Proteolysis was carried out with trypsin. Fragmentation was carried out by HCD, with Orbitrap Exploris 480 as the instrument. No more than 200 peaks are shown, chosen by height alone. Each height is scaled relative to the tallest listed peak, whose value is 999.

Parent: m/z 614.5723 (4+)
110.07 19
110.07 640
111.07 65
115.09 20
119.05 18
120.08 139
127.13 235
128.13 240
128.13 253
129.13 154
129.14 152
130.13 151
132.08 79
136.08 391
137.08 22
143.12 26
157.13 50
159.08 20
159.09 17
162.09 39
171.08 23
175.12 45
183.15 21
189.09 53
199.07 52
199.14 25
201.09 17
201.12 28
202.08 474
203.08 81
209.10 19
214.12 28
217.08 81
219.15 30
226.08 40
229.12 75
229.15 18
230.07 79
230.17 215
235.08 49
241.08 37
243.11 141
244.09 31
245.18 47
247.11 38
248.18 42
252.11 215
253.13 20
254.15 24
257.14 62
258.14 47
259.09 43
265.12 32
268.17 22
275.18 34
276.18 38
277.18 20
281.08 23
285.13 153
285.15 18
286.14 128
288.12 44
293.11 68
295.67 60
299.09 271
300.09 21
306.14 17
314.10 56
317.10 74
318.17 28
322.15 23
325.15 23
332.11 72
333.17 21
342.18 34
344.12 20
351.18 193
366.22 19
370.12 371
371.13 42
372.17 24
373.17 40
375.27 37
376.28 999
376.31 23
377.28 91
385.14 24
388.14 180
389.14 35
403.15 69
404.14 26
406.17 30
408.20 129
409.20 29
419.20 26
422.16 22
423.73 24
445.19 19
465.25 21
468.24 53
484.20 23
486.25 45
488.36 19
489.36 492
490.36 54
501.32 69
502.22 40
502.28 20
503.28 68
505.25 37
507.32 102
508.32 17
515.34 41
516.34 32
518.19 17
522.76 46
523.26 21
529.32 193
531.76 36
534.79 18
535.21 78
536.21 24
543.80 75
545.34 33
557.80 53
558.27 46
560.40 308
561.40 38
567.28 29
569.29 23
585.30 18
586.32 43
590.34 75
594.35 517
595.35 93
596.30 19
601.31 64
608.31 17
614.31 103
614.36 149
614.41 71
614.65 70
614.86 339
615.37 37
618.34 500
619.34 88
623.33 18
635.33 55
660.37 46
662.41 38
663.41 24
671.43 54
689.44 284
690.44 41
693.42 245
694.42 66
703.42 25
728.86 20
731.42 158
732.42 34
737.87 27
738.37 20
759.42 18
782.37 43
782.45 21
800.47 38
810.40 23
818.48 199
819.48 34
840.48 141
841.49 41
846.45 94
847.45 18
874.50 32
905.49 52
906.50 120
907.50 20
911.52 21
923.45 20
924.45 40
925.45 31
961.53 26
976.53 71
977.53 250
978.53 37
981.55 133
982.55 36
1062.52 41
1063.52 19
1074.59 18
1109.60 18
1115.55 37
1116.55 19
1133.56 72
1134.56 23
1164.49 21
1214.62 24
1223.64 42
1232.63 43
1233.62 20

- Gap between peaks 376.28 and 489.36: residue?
  The residue matching the gap of 113.08 is leucine or isoleucine (L/I), residue mass 113.08.

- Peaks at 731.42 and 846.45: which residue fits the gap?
  The match is aspartate (D): gap 115.03, residue mass 115.03.

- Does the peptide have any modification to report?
  Yes: a TMT 6/10/11-plex tag on K20.

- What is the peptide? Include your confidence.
  NHVGPLIDTDAVNQYEEAIK(tmt)
Certainty: 99%

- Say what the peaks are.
  y1 376.28, y2 489.36, y2++ 245.18, y3 560.40, y4 689.44, y5 818.48, y6 981.55, y7 1109.60, y8 1223.64, b2 252.11, b3 351.18, b4 408.20, b5 505.25, b5++ 253.13, b6 618.34, b7 731.42, b7++ 366.22, b8 846.45, b8++ 423.73, b10 1062.52, b10++ 531.76, b11 1133.56, b11++ 567.28, b12 1232.63, b14++ 737.87, y4-H2O 671.43, y5-H2O 800.47, b2-NH3 235.08, b3-H2O 333.17, b6-NH3 601.31, b9-H2O++ 465.25, b10-H2O++ 522.76, b11-H2O 1115.55, b11-H2O++ 558.27, b12-H2O 1214.62, b12-NH3++ 608.31, b14-H2O++ 728.86, a6 590.34, a7 703.42, int DT-CO 189.09, int DT-H2O 199.07, int EA 201.09, int ID-CO 201.12, int VN 214.12, int DT 217.08, int ID 229.12, int EE-H2O 241.08, int NQ 243.11, int VGP 254.15, int EE 259.09, int YE-CO 265.12, int GPL 268.17, int AVN 285.15, int DAV 286.14, int TDA 288.12, int YE 293.11, int DTD-H2O 314.10, int DTD 332.11, int VNQ 342.18, int DTDA 403.15, int YEE-H2O 404.14, int NQY 406.17, int YEE 422.16, int IDTD 445.19, immonium H 110.07, immonium Y 136.08, tag ion 230.17, reporter 127.13, reporter 128.13, reporter 128.13, reporter 129.13, reporter 129.14, reporter 130.13, immonium H 13C 111.07, immonium Y 13C 137.08, y1 13C 377.28, b4 13C 409.20, y2 13C 490.36, b10-H2O++ 13C 523.26, y3 13C 561.40, b6 13C 619.34, y4 13C 690.44, b7 13C 732.42, b14++ 13C 738.37, y5 13C 819.48, b8 13C 847.45, y6 13C 982.55, b10 13C 1063.52, b11-H2O 13C 1116.55, b11 13C 1134.56

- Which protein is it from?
  aldehyde dehydrogenase (NAD(+)) (EG352_02380, A0A1Z3VZU3, Chryseobacterium indologenes), residues 340 to 359; the same sequence is also encoded elsewhere (other genes: 1).